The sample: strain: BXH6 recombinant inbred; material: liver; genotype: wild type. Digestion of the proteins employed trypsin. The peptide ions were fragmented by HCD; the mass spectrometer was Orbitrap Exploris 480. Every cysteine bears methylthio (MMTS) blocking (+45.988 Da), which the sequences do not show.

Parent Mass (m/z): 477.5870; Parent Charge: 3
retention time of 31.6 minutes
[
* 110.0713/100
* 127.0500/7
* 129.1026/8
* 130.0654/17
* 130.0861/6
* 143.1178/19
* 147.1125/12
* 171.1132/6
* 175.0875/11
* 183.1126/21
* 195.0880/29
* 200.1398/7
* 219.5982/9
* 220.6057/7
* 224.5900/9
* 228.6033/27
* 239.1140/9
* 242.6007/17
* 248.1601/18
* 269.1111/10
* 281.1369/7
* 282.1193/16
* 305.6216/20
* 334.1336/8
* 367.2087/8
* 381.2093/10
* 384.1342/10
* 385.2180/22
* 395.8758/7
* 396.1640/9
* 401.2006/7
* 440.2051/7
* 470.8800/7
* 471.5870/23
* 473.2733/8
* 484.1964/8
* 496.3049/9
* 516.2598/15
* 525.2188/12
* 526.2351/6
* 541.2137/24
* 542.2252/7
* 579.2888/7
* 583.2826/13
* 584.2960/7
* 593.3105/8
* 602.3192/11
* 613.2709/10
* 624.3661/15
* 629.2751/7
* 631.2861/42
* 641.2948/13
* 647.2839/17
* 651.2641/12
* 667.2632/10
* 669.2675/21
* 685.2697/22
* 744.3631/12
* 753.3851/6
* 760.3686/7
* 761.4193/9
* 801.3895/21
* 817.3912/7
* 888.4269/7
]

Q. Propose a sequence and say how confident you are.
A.
1. QVEEALHQLHAR | confident, 98%

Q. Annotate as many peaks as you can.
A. 496.3049 y4; 624.3661 y5; 761.4193 y6; 381.2093 y6++; 473.2733 y8++; 602.3192 y10++; 593.3105 b10++; 516.2598 b9-NH3++; 584.2960 b10-H2O++; 200.1398 a2; 471.5870 prec-H2O+++; 110.0713 imm H

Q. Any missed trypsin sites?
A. Zero.